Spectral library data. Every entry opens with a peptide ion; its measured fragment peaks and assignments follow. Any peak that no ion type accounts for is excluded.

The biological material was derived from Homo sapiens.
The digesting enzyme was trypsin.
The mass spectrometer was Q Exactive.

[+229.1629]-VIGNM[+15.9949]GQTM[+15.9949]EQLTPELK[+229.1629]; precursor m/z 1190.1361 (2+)
199.108[4.5] <int(TP)>
227.103[5.2] <int(PE)>
230.170[100.0] <tag ion>
301.244[39.8] <a1>
329.239[58.9] <b1>
376.276[31.4] <y1>
414.328[11.0] <a2>
442.323[22.9] <b2>
489.360[23.2] <y2>
499.343[11.8] <b3>
585.391[14.2] <a4>
613.387[20.3] <b4>
618.401[4.2] <y3>
696.425[5.7] <b5-CH4SO>
715.456[64.0] <y4>
753.445[8.0] <b6-CH4SO>
816.502[14.9] <y5>
881.503[8.8] <b7-CH4SO>
929.590[4.4] <y6>
982.556[3.7] <b8-CH4SO>
Estimated probability: 99%

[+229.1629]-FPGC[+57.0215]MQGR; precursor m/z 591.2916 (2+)
104.053[6.6] <imm M>
112.086[5.2] <imm R-NH3>
120.081[3.9] <imm F>
133.043[7.5] <imm C(cam)>
158.093[8.7] <y1-NH3>
175.119[13.2] <y1>
230.170[100.0] <tag ion>
232.140[4.0] <y2>
315.112[28.0] <int(PGC[+57.0215])>
349.244[16.5] <a1>
377.239[18.5] <b1>
446.152[6.1] <int(PGC[+57.0215]M)>
531.313[9.7] <b3>
574.210[4.5] <int(PGC[+57.0215]MQ)>
663.348[9.0] <a4>
691.343[14.0] <b4>
708.290[6.2] <y6>
788.318[7.3] <y7-NH3>
805.344[27.9] <y7>
Estimated probability: 99%

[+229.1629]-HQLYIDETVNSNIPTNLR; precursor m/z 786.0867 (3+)
110.071[5.8] <imm H>
136.076[34.3] <imm Y>
175.119[20.4] <y1>
202.082[15.4] <int(NS)>
230.170[31.1] <tag ion>
245.077[6.4] <int(DE)>
295.140[6.8] <int(PTN-H2O)>
313.151[13.6] <int(PTN)>
316.125[4.9] <int(NSN)>
339.234[6.7] <a1>
367.229[32.3] <b1>
385.219[5.5] <y3-NH3>
392.182[5.4] <int(YID)>
402.247[5.3] <y3>
426.235[8.1] <int(NIPT)>
495.288[90.6] <b2>
503.293[6.1] <y4>
580.377[30.0] <a3>
583.320[16.1] <y5-NH3>
600.346[75.8] <y5>
608.372[100.0] <b3>
713.431[11.8] <y6>
743.440[13.9] <a4>
771.435[82.3] <b4>
827.474[10.5] <y7>
884.519[23.4] <b5>
914.506[16.9] <y8>
999.547[43.5] <b6>
1011.523[8.9] <y9-NH3>
1028.549[28.0] <y9>
1127.616[7.3] <y10>
1128.594[9.6] <b7>
1211.625[17.3] <b8-H2O>
Estimated probability: 99%

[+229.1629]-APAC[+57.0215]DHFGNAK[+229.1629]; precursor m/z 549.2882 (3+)
110.072[100.0] <imm H>
120.081[13.1] <imm F>
133.044[8.1] <imm C(cam)>
225.098[10.5] <int(DH-CO)>
230.170[61.7] <tag ion>
253.094[3.7] <int(DH)>
257.140[5.9] <int(HF-CO)>
273.212[16.6] <a1>
285.133[3.3] <int(HF)>
301.207[40.0] <b1>
329.128[5.3] <int(PAC[+57.0215])>
370.265[3.7] <a2>
376.276[31.7] <y1>
441.302[4.8] <a3>
444.154[10.5] <int(PAC[+57.0215]D)>
447.313[13.3] <y2>
469.297[16.6] <b3>
561.355[10.0] <y3>
581.212[3.7] <int(PAC[+57.0215]DH)>
601.334[8.2] <a4>
618.378[44.3] <y4>
629.329[8.0] <b4>
744.355[72.3] <b5>
765.446[21.0] <y5>
853.419[26.7] <a6>
881.414[14.8] <b6>
Estimated probability: 99%

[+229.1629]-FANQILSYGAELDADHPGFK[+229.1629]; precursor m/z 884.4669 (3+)
110.071[34.2] <imm H>
136.076[14.2] <imm Y>
225.098[4.7] <int(DH-CO)>
230.170[29.5] <tag ion>
235.119[4.1] <int(HP)>
243.109[3.3] <int(NQ)>
253.093[4.7] <int(DH)>
308.124[4.1] <int(SYG)>
324.130[3.5] <int(ADH)>
349.244[4.3] <a1>
376.276[14.4] <y1>
377.238[11.8] <b1>
448.276[7.5] <b2>
523.344[8.3] <y2>
562.318[13.1] <b3>
580.366[22.5] <y3>
662.382[8.0] <a4>
677.418[100.0] <y4>
690.378[51.4] <b4>
775.465[6.5] <a5>
803.462[35.1] <b5>
814.476[5.4] <y5>
916.545[22.2] <b6>
929.502[3.1] <y6>
985.566[10.1] <b7-H2O>
1000.540[4.1] <y7>
1003.578[14.0] <b7>
1115.568[3.6] <y8>
1148.628[4.6] <b8-H2O>
1223.664[5.7] <b9>
1294.698[2.8] <b10>
Estimated probability: 99%

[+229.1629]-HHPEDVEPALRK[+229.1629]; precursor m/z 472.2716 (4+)
110.071[64.8] <imm H>
169.097[5.7] <int(PA)>
199.107[22.6] <int(PE-CO)>
227.102[13.4] <int(PE)>
245.077[7.5] <int(ED)>
339.234[33.9] <a1>
342.129[33.3] <int(PED)>
367.229[100.0] <b1>
376.275[17.2] <y1>
476.292[26.8] <a2>
504.288[47.4] <b2>
515.349[9.0] <y2-NH3>
628.434[9.4] <y3-NH3>
699.471[8.2] <y4-NH3>
730.383[6.5] <b4>
796.524[30.4] <y5-NH3>
813.550[70.4] <y5>
845.410[22.8] <b5>
942.592[12.1] <y6>
1041.662[36.6] <y7>
1156.688[38.0] <y8>
1267.720[11.4] <y9-H2O>
1285.730[42.9] <y9>
1382.782[19.4] <y10>
Estimated probability: 99%